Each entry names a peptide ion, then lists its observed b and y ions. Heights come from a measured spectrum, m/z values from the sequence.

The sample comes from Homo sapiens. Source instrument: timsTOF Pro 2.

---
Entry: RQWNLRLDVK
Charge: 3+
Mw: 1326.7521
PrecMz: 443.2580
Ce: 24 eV
mz_array: [246.181, 427.741, 474.292, 522.303, 541.796, 585.289, 591.331, 698.373, 743.477, 857.520, 1043.600]
intensity_array: [17, 34, 30, 28, 100, 13, 48, 20, 33, 21, 18]
assignment: ["y2", "b6++", "y4", "y8++", "b8++", "b4", "b9++", "b5", "y6", "y7", "y8"]

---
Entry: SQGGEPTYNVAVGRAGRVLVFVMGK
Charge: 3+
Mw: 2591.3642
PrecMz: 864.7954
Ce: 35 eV
mz_array: [216.098, 273.119, 330.141, 434.243, 459.183, 556.236, 680.380, 1067.601, 1160.633, 1189.144, 1195.126]
intensity_array: [72, 100, 49, 28, 93, 55, 38, 70, 74, 75, 50]
assignment: ["b2", "b3", "b4", "y4", "b5", "b6", "y6", "y20++", "y22++", "y23++", "b23++"]

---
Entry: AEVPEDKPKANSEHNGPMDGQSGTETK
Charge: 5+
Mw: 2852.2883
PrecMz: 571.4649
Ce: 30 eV
mz_array: [248.160, 311.656, 377.203, 478.251, 535.272, 622.304, 641.278, 807.384, 852.403, 894.876, 922.411, 966.449, 1023.963, 1053.452]
intensity_array: [78, 95, 36, 81, 98, 58, 100, 63, 34, 71, 37, 69, 83, 22]
assignment: ["y2", "y6++", "y3", "y4", "y5", "y6", "b6", "y8", "b16++", "y17++", "y9", "b18++", "b19++", "y10"]

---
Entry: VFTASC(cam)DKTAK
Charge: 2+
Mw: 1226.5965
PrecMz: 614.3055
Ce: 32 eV
mz_array: [348.192, 447.293, 506.261, 562.320, 722.350, 781.319, 809.382, 880.419, 909.413, 981.467, 1128.535]
intensity_array: [42, 54, 90, 53, 34, 54, 97, 50, 23, 100, 34]
assignment: ["b3", "y4", "b5", "y5", "y6", "b7", "y7", "y8", "b8", "y9", "y10"]

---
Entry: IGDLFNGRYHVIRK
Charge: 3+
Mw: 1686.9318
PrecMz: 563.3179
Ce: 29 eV
mz_array: [286.140, 408.248, 416.298, 514.809, 515.366, 546.292, 571.831, 587.294, 636.828, 645.365, 660.335, 701.907, 717.357, 759.420, 787.931, 815.489, 1036.521, 1142.654, 1272.648]
intensity_array: [25, 15, 20, 23, 10, 16, 48, 21, 25, 27, 17, 46, 20, 19, 100, 18, 12, 10, 8]
assignment: ["b3", "y6++", "y3", "y8++", "y4", "b5", "y9++", "b10++", "b11++", "y10++", "b6", "y11++", "b7", "y12++", "y13++", "y6", "b9", "y9", "b11"]

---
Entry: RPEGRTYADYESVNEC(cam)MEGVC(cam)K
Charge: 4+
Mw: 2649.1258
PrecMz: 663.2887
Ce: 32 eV
mz_array: [254.161, 307.143, 362.162, 383.204, 406.212, 430.722, 442.177, 463.233, 523.754, 563.720, 592.276, 605.286, 669.807, 697.374, 713.323, 723.316, 762.857, 819.879, 883.347, 884.400, 895.855, 964.416, 1012.390, 1046.501, 1122.968, 1126.433, 1312.533]
intensity_array: [14, 22, 12, 22, 17, 34, 24, 40, 26, 20, 21, 100, 42, 6, 53, 30, 72, 21, 26, 22, 6, 16, 32, 21, 18, 18, 9]
assignment: ["b2", "y2", "y6++", "b3", "y3", "b7++", "y7++", "y4", "b9++", "y9++", "y5", "b10++", "b11++", "b6", "b12++", "y6", "b13++", "b14++", "y7", "b15++", "y15++", "b16++", "y8", "b9", "b19++", "y9", "y11"]

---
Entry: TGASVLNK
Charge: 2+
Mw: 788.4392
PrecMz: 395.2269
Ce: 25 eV
mz_array: [230.114, 261.156, 374.240, 473.308, 529.298, 560.340, 631.377, 688.399]
intensity_array: [53, 68, 79, 59, 35, 89, 71, 100]
assignment: ["b3", "y2", "y3", "y4", "b6", "y5", "y6", "y7"]

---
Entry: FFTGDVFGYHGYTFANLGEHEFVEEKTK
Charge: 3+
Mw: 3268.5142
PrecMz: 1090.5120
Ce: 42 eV
mz_array: [248.160, 505.298, 634.341, 969.446, 1050.008, 1146.579, 1447.640, 1511.688]
intensity_array: [83, 60, 100, 72, 84, 98, 98, 78]
assignment: ["y2", "y4", "y5", "b17++", "y18++", "y9", "b25++", "b26++"]

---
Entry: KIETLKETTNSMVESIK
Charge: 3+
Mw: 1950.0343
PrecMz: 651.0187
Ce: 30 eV
mz_array: [242.186, 371.229, 472.277, 740.390, 790.914, 846.430, 855.435, 902.972]
intensity_array: [35, 28, 38, 41, 29, 35, 100, 43]
assignment: ["b2", "b3", "b4", "y13++", "y14++", "b15++", "y15++", "b16++"]

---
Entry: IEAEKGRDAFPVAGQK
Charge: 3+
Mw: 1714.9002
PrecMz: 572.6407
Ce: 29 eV
mz_array: [243.134, 275.171, 300.179, 314.171, 332.193, 392.719, 403.230, 409.232, 443.214, 450.233, 485.751, 502.298, 559.285, 571.309, 573.307, 599.351, 607.812, 628.330, 637.354, 657.346, 692.865, 701.875, 721.375, 737.394, 746.420, 785.405, 801.915, 817.457, 899.458, 932.484, 970.495, 1117.564, 1145.606, 1273.701, 1441.743]
intensity_array: [12, 9, 10, 7, 9, 8, 11, 6, 5, 17, 7, 9, 13, 3, 100, 17, 10, 3, 18, 14, 11, 18, 10, 69, 8, 7, 46, 8, 4, 3, 4, 6, 4, 5, 4]
assignment: ["b2", "y2", "y6++", "b3", "y3", "b7++", "y4", "y8++", "b4", "b8++", "b9++", "y5", "b10++", "b5", "y11++", "y6", "b11++", "b6", "y12++", "b12++", "b13++", "y13++", "b14++", "y14++", "y7", "b15++", "y15++", "y8", "b8", "y9", "b9", "b10", "y11", "y12", "b14"]